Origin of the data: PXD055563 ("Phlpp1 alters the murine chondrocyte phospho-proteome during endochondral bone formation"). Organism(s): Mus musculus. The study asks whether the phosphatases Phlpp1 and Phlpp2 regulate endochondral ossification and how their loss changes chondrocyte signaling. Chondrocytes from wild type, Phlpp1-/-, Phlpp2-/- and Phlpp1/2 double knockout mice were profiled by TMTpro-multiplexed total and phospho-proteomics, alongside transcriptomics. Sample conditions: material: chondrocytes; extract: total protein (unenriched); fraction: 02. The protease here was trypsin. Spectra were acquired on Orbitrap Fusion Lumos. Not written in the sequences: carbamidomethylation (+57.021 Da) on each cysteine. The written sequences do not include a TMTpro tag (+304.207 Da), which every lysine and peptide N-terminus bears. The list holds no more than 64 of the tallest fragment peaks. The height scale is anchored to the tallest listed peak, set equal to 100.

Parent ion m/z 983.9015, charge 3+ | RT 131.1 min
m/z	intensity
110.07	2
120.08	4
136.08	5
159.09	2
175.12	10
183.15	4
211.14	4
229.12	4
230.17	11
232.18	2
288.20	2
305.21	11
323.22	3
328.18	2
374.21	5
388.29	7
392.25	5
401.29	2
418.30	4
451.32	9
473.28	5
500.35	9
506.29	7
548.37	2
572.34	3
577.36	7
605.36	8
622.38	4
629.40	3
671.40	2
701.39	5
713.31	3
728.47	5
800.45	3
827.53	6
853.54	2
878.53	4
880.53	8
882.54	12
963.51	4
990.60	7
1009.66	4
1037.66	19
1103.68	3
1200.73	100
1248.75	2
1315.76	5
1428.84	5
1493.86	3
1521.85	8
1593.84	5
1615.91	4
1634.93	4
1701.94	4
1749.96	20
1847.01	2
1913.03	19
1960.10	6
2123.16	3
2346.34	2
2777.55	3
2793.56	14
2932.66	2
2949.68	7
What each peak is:
| m/z | ion |
|---|---|
| 175.12 | y(1) |
| 288.20 | y(2) |
| 401.29 | y(3) |
| 500.35 | y(4) |
| 629.40 | y(5) |
| 728.47 | y(6) |
| 827.53 | y(7) |
| 990.60 | y(8) |
| 1103.68 | y(9) |
| 1200.73 | y(10) |
| 1315.76 | y(11) |
| 1428.84 | y(12) |
| 1701.94 | y(15) |
| 1913.03 | y(17) |
| 392.25 | b(1) |
| 506.29 | b(2) |
| 605.36 | b(3) |
| 1037.66 | b(4) |
| 1248.75 | b(6) |
| 1521.85 | b(9) |
| 1634.93 | b(10) |
| 1749.96 | b(11) |
| 1847.01 | b(12) |
| 1960.10 | b(13) |
| 2123.16 | b(14) |
| 577.36 | a(3) |
| 1009.66 | a(4) |
| 1493.86 | a(9) |
| 2949.68 | parent |
| 183.15 | internal PL-CO |
| 211.14 | internal PL |
| 229.12 | internal LD |
| 328.18 | internal VVE |
| 374.21 | internal PLY |
| 473.28 | internal PLYV |
| 572.34 | internal PLYVV |
| 701.39 | internal PLYVVE |
| 136.08 | Y immonium |
| 305.21 | whole tag |
Peptide call: SNVKPNSGELDPLYVVEVLLR - 99%
Modifications: only the fixed ones | Share of listed intensity explained: 74% | Cleavages seen: 17 of 20 | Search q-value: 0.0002 | Protein: Exosome RNA helicase MTR4 (Mtrex, Q9CZU3) | Position in protein: 679-699 | Stretches of unproven order: P5-N6, S7-E9